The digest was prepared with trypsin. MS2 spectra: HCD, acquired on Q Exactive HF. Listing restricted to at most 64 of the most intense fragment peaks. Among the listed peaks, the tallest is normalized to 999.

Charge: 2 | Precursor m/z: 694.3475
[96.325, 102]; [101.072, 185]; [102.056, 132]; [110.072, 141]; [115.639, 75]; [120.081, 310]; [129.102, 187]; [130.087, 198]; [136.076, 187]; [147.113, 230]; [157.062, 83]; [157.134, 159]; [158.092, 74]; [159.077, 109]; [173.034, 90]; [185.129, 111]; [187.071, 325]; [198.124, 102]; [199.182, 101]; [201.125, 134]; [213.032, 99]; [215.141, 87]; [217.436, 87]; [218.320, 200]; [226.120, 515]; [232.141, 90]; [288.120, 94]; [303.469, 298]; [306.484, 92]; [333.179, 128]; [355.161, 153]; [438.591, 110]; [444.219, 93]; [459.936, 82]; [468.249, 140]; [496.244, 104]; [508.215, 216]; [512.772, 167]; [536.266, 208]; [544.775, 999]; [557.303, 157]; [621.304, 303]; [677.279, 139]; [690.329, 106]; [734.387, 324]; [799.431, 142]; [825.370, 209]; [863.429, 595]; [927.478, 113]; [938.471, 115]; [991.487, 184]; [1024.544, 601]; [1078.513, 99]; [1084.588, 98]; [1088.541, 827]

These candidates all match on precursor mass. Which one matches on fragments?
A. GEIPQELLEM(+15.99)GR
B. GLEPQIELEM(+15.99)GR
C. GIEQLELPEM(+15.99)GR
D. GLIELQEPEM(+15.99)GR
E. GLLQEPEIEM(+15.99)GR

Best fit: A
b and y ions with a match: 10 for A, 8 for B, 4 for C, 2 for D and 3 for E.

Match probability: 99%
Assigned peaks:
m/z 544.775: y9++
m/z 1088.541: y9
m/z 1024.544: y9-CH4SO
m/z 863.429: y7
m/z 187.071: b2
m/z 734.387: y6
m/z 621.304: y5
m/z 508.215: y4
m/z 536.266: y9-NH3++
m/z 101.072: imm Q
m/z 991.487: y8
m/z 512.772: y9-CH4SO++
m/z 557.303: y5-CH4SO
m/z 355.161: int(PQE)
m/z 799.431: y7-CH4SO
m/z 468.249: int(EIPQ)
m/z 102.056: imm E
m/z 159.077: a2
m/z 496.244: y8++
m/z 444.219: y4-CH4SO
m/z 232.141: y2
m/z 158.092: y1-NH3